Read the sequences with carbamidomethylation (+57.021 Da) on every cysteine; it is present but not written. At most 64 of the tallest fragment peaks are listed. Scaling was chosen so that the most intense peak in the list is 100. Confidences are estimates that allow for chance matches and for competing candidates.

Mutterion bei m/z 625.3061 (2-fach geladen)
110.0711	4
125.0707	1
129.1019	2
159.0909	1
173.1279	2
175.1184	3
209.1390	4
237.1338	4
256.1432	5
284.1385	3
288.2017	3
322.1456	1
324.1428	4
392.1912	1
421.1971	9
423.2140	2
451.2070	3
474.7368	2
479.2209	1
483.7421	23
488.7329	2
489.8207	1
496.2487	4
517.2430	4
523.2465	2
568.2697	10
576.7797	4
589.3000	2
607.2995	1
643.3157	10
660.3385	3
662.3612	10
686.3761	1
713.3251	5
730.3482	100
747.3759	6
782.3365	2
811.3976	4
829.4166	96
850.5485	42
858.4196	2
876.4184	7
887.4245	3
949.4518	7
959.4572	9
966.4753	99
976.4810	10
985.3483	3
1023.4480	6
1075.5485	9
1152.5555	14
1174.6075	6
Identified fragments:
175.1184 y1+ +R
496.2487 y4+ +SYA
643.3157 y5+ +F
730.3482 y6+ +S
829.4166 y7+ +V
966.4753 y8+ +H
483.7421 y8++
1152.5555 y9+ +W
576.7797 y9++
284.1385 b2+ +PW
421.1971 b3+ +H
607.2995 b5+ +VS
392.1912 y3-NH3+
479.2209 y4-NH3+
713.3251 y6-NH3+
949.4518 y8-NH3+
474.7368 y8-H2O++
568.2697 y9-NH3++
256.1432 a2+
209.1390 int HV-CO
237.1338 int HV
324.1428 int WH
423.2140 int WHV
110.0711 immonium H
159.0909 immonium W
Rank 1: PWHVSFSYAR, probability 99%
Calculated monoisotopic mass: 1248.6040 Da
Error: -5.1 ppm
Matched intensity: 74%
Bond coverage: 7 of 9
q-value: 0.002
Measured neutral mass: 1248.598 Da
Cleavage: one end was not made by the enzyme

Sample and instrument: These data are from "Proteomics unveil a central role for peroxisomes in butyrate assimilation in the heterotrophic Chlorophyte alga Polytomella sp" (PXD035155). The sample was prepared from Polytomella sp. SAG 198.80. The protease used was trypsin. Instrument: Q Exactive HF.